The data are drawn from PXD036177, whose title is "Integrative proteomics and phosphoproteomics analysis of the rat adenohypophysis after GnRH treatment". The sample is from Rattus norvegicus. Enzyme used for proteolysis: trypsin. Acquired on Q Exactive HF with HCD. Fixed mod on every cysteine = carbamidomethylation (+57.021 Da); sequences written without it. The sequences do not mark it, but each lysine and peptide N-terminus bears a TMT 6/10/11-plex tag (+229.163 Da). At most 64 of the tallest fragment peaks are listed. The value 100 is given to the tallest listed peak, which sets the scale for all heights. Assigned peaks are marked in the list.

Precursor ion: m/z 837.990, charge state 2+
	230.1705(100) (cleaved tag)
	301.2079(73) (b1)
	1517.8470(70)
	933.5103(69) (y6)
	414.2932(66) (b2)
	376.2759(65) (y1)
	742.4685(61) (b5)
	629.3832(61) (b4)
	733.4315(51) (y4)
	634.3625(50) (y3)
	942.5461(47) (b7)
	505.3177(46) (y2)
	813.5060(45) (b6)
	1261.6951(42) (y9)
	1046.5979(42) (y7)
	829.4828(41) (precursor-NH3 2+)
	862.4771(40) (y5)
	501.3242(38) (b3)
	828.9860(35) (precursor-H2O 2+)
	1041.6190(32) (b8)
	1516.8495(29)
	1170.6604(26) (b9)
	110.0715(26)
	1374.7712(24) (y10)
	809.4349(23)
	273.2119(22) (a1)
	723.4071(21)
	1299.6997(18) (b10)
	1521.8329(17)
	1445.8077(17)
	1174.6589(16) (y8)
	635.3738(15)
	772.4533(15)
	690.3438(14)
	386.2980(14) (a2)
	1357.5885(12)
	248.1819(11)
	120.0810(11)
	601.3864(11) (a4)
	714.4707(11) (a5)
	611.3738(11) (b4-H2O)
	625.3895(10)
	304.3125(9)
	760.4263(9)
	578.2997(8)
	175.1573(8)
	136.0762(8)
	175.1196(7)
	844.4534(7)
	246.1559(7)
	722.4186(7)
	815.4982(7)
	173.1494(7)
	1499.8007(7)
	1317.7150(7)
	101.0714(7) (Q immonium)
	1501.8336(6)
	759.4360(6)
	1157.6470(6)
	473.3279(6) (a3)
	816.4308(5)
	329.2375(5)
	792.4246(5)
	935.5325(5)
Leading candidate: ALSQLAEVEEK
How sure: very high, 99%
Mods: only the fixed ones | Elemental formula: C68[13C]8H129N15[15N]2O24 | Cleavages seen: 10 of 10 | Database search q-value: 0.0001 | Measured neutral mass: 1673.965 Da